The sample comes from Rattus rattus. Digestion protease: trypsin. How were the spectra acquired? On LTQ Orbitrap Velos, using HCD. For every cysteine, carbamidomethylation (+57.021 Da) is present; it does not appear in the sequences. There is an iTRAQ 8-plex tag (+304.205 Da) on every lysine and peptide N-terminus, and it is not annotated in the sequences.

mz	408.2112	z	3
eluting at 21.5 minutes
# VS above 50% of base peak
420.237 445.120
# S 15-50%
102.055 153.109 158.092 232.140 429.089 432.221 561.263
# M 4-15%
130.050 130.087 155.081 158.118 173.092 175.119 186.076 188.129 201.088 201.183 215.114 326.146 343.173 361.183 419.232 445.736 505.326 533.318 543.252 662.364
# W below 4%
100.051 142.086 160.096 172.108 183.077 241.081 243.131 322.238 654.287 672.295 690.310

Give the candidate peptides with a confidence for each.
DLEEAEGR
Certainty: near certain

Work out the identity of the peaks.
102.055 (imm. E); 158.092 (y1-17); 173.092 (int(EA-28)); 175.119 (y1); 183.077 (int(EA-18)); 201.088 (int(EA)); 215.114 (y2-17); 232.140 (y2); 243.131 (int(LE)); 343.173 (y3-18); 361.183 (y3); 420.237 (b1); 432.221 (y4); 505.326 (a2); 533.318 (b2); 543.252 (y5-18); 561.263 (y5); 662.364 (b3); 672.295 (y6-18); 690.310 (y6)